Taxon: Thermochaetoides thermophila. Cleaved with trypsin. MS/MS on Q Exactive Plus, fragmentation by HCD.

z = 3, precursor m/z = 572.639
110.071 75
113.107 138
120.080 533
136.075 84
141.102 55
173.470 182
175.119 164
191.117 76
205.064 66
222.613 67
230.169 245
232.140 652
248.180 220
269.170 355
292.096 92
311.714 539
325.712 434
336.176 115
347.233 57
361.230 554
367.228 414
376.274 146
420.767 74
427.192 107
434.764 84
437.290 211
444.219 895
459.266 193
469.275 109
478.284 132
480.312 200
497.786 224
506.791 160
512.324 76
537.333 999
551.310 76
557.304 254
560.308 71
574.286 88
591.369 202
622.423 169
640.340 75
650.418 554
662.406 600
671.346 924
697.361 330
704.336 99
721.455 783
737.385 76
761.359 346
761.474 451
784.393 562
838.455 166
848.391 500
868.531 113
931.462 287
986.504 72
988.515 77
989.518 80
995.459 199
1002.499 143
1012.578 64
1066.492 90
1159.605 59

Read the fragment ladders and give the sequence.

A neutral mass of 1714.895 Da follows from the precursor at m/z 572.639 with charge 3+.

y-ion ladder, read starting at the C-terminus, from H2O plus a proton (19.018):
y1 175.119: +156.101 = R
y2 232.140: +57.021 = G
y4 444.219: +212.079 = maybe D + P; order not shown
y5 557.304: +113.085 = L/I
y6 704.336: +147.032 = M(+15.99)
y7 761.359: +57.023 = G
y8 848.391: +87.032 = S
y9 995.459: +147.068 = F
y10 1066.492: +71.033 = A
Beyond the last y ion, up to the whole peptide (MH+): 649.41 = a gap that this step does not resolve

b ladder as read from the N-terminus, with a proton (1.007) as the base:
b1 367.228: +366.221 = H with the terminal +229.16
b2 480.312: +113.084 = L/I
b3 537.333: +57.021 = G
b4 650.418: +113.085 = L/I
b5 721.455: +71.037 = A
b(n) 1012.578: +291.123 = maybe Q + Y; order not shown
b(n) 1159.605: +147.027 = M(+15.99)

From these steps alone: [TMT6plex]-HLGLAFSGM[Oxidation]L<212.079>GR. Any L could be I.

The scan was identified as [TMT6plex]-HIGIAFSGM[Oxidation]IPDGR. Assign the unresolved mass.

212.079 Da is PD, whose residues add up to 212.080.
Its calculated mass is 1714.903 Da, and the precursor gives 1714.895.

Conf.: 99%
Peak assignments: 175.119 is y1 | 232.140 is y2 | 444.219 is y4 | 222.613 is y4 2+ | 557.304 is y5 | 704.336 is y6 | 761.359 is y7 | 848.391 is y8 | 995.459 is y9 | 1066.492 is y10 | 367.228 is b1 | 480.312 is b2 | 537.333 is b3 | 269.170 is b3 2+ | 650.418 is b4 | 325.712 is b4 2+ | 721.455 is b5 | 361.230 is b5 2+ | 434.764 is b6 2+ | 478.284 is b7 2+ | 1012.578 is b8 | 506.791 is b8 2+ | 1159.605 is b9 | 427.192 is y4-NH3 | 640.340 is y6-CH4SO | 697.361 is y7-CH4SO | 784.393 is y8-CH4SO | 931.462 is y9-CH4SO | 1002.499 is y10-CH4SO | 469.275 is b7-H2O 2+ | 497.786 is b8-H2O 2+ | 622.423 is a4 | 551.310 is precursor-CH4SO 3+ | 205.064 is internal-GM[Oxidation] | 292.096 is internal-SGM[Oxidation] | 110.071 is Imm-H | 120.080 is Imm-F | 230.169 is intact tag